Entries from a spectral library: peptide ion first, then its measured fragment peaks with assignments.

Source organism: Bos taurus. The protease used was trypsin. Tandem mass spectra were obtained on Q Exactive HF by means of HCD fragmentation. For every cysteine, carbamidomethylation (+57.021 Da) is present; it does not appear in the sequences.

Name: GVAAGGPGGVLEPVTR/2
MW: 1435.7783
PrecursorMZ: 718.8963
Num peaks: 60
147.113 28
157.097 42 b2
159.091 17
170.061 15
175.120 28 y1
183.114 22
196.858 12
197.128 13 internal PV
200.138 17 a3
212.104 16 internal GGP
217.475 15
217.494 22
217.512 29
217.532 25
226.155 32
228.134 100 b3
244.163 15
252.109 35
254.152 13
256.168 17
268.660 12
271.174 13
276.163 12 y2
279.098 24
294.183 16
297.157 13
304.111 61
304.148 15
310.717 13
311.170 33 internal PGGV
314.145 13
340.201 14
342.176 18
364.686 14
368.192 22
385.220 22 a6
413.212 23 b6
425.214 20
426.167 30
440.574 13
472.288 89 y4
512.791 23 y10++
601.333 40 y5
667.323 12
690.394 56 y15++
691.759 12
700.386 15
708.378 12
714.417 62 y6
723.377 19 b10
764.368 21
813.474 22 y7
870.504 26 y8
1024.578 97 y10
1025.567 36
1081.600 35 y11
1138.609 85 y12
1209.645 19 y13
1227.479 13
1474.672 15
How sure: very strong